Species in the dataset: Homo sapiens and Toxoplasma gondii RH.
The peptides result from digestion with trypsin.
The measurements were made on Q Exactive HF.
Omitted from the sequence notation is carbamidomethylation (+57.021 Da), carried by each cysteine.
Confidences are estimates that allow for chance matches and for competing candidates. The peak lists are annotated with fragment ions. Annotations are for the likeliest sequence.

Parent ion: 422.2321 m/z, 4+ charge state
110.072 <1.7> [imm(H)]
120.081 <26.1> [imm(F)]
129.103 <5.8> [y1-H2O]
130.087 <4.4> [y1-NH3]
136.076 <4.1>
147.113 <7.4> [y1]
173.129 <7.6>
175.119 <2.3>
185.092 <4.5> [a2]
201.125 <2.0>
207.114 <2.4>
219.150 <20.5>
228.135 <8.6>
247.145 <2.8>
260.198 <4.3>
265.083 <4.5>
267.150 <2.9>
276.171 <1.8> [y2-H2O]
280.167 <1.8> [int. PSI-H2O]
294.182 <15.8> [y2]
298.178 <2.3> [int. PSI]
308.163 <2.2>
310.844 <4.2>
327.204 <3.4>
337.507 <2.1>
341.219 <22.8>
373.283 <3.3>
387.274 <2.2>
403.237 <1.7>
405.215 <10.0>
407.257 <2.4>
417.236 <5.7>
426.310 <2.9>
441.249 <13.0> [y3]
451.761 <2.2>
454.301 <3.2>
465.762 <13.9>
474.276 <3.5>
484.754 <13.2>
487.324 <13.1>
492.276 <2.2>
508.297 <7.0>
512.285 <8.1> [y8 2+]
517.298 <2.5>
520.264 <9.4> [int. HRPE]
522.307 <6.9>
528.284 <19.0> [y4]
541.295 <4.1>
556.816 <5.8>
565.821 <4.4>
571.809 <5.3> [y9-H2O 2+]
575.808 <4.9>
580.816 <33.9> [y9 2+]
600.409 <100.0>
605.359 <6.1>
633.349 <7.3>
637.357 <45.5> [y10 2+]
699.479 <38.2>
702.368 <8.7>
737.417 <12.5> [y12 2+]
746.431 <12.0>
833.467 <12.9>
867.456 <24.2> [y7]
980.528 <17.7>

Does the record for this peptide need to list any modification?
No, nothing to report.

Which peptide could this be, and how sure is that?
DPSILHRPELSFFK (almost certain, 99%)

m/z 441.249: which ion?
Assignment for m/z 441.249: y3, i.e. the last 3 residues (FFK), charge 1+.

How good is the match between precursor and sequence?
The theoretical m/z is 422.2307, which gives an error of +3.3 ppm.